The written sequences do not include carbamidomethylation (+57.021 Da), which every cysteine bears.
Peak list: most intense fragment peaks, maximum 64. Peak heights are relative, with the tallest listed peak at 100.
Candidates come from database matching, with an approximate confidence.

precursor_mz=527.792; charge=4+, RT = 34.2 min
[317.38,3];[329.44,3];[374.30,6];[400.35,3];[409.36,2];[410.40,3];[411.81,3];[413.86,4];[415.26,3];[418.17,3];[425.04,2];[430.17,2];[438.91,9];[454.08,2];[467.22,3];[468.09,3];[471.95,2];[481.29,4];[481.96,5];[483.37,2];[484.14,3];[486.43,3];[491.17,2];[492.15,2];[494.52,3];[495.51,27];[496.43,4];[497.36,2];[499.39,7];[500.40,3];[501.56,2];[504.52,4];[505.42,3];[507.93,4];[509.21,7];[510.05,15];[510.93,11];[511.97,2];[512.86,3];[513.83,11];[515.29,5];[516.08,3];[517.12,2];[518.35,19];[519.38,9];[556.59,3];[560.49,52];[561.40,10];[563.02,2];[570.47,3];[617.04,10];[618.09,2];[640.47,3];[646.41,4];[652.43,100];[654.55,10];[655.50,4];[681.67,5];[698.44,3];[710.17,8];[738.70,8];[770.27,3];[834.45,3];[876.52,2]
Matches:
#1 GPPR(me)GGPGGELPR(me)GPQAGLGPR: favoured
Neutral mass: 2107.139 Da
Annotated peaks: 499.39 y(5); 570.47 y(6); 698.44 y(7); 560.49 y(11)^2; 617.04 y(12)^2; 710.17 y(14)^2; 652.43 y(20)^3; 876.52 b(10); 495.51 b(11)^2; 513.83 b(16)^3; 518.35 b(6)-H2O; 438.91 b(10)^2 or b(14)^3; 500.40 y(5) M+1; 519.38 b(6)-H2O M+1

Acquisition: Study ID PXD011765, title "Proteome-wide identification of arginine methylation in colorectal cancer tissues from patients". Biological source: Homo sapiens. Sample conditions: material: colon tumour tissue, pooled from 10 patients; clinical group: colorectal cancer stage II and III. The digestion used trypsin. Instrument: LTQ Orbitrap Velos, CID. The fragment scans are low resolution (about ±0.5 m/z).